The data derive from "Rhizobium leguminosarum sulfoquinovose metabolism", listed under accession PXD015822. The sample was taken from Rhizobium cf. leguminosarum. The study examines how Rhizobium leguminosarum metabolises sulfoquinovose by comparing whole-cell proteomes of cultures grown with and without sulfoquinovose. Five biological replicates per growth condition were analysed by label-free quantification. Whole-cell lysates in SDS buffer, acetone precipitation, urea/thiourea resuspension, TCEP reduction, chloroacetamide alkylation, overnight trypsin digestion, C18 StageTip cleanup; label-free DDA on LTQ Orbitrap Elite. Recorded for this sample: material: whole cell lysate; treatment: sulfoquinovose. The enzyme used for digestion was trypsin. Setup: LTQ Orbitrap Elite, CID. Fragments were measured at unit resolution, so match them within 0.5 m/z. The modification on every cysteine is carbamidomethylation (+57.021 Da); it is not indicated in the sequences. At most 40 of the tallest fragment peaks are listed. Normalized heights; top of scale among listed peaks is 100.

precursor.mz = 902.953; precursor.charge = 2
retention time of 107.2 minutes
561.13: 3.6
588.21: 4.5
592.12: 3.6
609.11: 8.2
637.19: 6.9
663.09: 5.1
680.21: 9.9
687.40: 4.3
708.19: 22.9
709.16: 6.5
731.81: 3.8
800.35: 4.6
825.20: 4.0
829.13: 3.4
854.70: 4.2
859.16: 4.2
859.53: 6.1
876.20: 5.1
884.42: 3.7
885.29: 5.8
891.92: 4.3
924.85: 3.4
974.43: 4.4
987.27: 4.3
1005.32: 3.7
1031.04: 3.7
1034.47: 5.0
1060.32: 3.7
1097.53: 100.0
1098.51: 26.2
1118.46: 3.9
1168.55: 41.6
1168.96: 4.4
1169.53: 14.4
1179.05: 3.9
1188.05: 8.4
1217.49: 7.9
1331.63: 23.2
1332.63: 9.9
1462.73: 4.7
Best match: VGWMYAPAEIVDALNR
Conf.: 99%
Modified residues: none | Formula: C82H125N21O23S | Calculated mass: 1803.8978 Da | Explained intensity: 73% | Bonds covered: 8 of 15 | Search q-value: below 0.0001 | Observed mass: 1803.891 Da
Labelled peaks:
561.13: 3.6 [n/a]
588.21: 4.5 [y5]
592.12: 3.6 [n/a]
609.11: 8.2 [a5]
637.19: 6.9 [b5]
663.09: 5.1 [n/a]
680.21: 9.9 [a6]
687.40: 4.3 [y6]
708.19: 22.9 [b6]
709.16: 6.5 [b6+i]
731.81: 3.8 [y13(2+)]
800.35: 4.6 [y7]
825.20: 4.0 [n/a]
829.13: 3.4 [n/a]
854.70: 4.2 [n/a]
859.16: 4.2 [n/a]
859.53: 6.1 [n/a]
876.20: 5.1 [b8]
884.42: 3.7 [n/a]
885.29: 5.8 [n/a]
891.92: 4.3 [n/a]
924.85: 3.4 [n/a]
974.43: 4.4 [n/a]
987.27: 4.3 [b9-18]
1005.32: 3.7 [b9]
1031.04: 3.7 [n/a]
1034.47: 5.0 [n/a]
1060.32: 3.7 [n/a]
1097.53: 100.0 [y10]
1098.51: 26.2 [y10+i]
1118.46: 3.9 [b10]
1168.55: 41.6 [y11]
1168.96: 4.4 [n/a]
1169.53: 14.4 [n/a]
1179.05: 3.9 [n/a]
1188.05: 8.4 [n/a]
1217.49: 7.9 [b11]
1331.63: 23.2 [y12]
1332.63: 9.9 [n/a]
1462.73: 4.7 [y13]